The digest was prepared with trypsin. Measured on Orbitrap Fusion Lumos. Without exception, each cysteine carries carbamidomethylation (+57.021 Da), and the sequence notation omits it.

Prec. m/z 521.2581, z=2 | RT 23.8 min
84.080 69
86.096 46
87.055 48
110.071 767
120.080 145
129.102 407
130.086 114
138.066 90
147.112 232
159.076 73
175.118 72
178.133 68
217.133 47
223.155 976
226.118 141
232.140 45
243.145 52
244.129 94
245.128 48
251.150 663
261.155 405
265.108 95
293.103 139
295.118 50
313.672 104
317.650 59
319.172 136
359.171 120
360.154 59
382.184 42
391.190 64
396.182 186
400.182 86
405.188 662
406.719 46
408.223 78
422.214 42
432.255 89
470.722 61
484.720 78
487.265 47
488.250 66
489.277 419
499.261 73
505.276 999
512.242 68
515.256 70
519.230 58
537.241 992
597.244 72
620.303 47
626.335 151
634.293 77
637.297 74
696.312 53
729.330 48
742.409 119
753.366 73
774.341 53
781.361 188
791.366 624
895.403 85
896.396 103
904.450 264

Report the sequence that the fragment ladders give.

The precursor at m/z 521.2581, charge 2+, has a neutral mass of 1040.502 Da.

From the C-terminus, the y series, with water plus one proton (19.018) as its origin:
y1 147.112: +128.094 = K
y2 261.155: +114.043 = N
y3 408.223: +147.068 = F
y4 505.276: +97.053 = P
y5 620.303: +115.027 = D
y7 791.366: +171.063 = a gap consistent with G + N
y8 904.450: +113.084 = L/I
Remaining mass between the last y ion and MH+: 137.06 = H

The b ions, taken from the N-terminus, build up from a proton (1.007):
b2 251.150: +250.143 = a gap consistent with H + L/I
b4 422.214: +171.064 = a gap consistent with G + N
b5 537.241: +115.027 = D
b6 634.293: +97.052 = P
b7 781.361: +147.068 = F
b8 895.403: +114.042 = N
MH+ minus water minus the last b ion: 128.10 = K

Putting the steps together: HL{171.064}DPFNK. This is not a full sequence. L is written for L/I.

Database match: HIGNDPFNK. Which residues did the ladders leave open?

The gap of 171.064 is GN, calculated 171.064.
Total: 1040.504 Da calculated, 1040.502 Da from the precursor.

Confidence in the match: 99%
Peak labels: 147.112 (y1) | 261.155 (y2) | 408.223 (y3) | 505.276 (y4) | 620.303 (y5) | 791.366 (y7) | 904.450 (y8) | 251.150 (b2) | 422.214 (b4) | 537.241 (b5) | 634.293 (b6) | 317.650 (b6++) | 781.361 (b7) | 895.403 (b8) | 129.102 (y1-H2O) | 130.086 (y1-NH3) | 243.145 (y2-H2O) | 244.129 (y2-NH3) | 487.265 (y4-H2O) | 488.250 (y4-NH3) | 774.341 (y7-NH3) | 405.188 (b4-NH3) | 519.230 (b5-H2O) | 223.155 (a2) | 753.366 (a7) | 217.133 (internal PF-CO) | 245.128 (internal PF) | 359.171 (internal PFN) | 360.154 (internal DPF) | 400.182 (internal IGND) | 84.080 (imm K-NH3) | 86.096 (imm L/I) | 87.055 (imm N) | 110.071 (imm H) | 120.080 (imm F)